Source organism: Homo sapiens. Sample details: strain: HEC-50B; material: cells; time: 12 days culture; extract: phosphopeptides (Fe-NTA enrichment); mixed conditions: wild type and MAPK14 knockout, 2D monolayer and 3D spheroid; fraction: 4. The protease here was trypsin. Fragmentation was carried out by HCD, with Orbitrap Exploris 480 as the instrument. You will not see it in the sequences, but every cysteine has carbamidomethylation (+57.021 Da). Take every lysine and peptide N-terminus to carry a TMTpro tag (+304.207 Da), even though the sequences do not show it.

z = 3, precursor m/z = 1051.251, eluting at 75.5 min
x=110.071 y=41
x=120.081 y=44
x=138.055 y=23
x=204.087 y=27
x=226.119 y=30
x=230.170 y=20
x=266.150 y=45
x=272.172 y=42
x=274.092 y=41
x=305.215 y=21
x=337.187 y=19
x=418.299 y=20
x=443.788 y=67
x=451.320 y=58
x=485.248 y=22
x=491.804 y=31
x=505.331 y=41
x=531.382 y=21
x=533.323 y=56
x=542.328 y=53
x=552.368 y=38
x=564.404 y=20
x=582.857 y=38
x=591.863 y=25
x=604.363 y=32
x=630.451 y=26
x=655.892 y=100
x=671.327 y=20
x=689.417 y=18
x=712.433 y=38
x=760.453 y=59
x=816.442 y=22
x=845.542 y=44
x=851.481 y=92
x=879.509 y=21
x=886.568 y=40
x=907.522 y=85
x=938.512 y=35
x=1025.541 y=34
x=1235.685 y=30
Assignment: LLVSQHTVQLVGGLS(ph)PLSSPSDTK 99%
Modified residues: phosphorylation on S15 | Explained intensity: 52% | Bonds covered: 15 of 23 | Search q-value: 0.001 | Protein's organism: Homo sapiens | Observed mass: 3150.731 Da | Specificity: one end was not made by the enzyme
Peak annotations: Imm-H (110.071), intact tag (305.215), b1 (418.299), y1 (451.320), b6^2+ (491.804), b2 (531.382), b7-H2O^2+ (533.323), b7^2+ (542.328), y2 (552.368), b8-H2O^2+ (582.857), b8^2+ (591.863), b3 (630.451), b9^2+ (655.892), b10^2+ (712.433), b5 (845.542), y5 (851.481), y6 (938.512), y7 (1025.541), y9 (1235.685)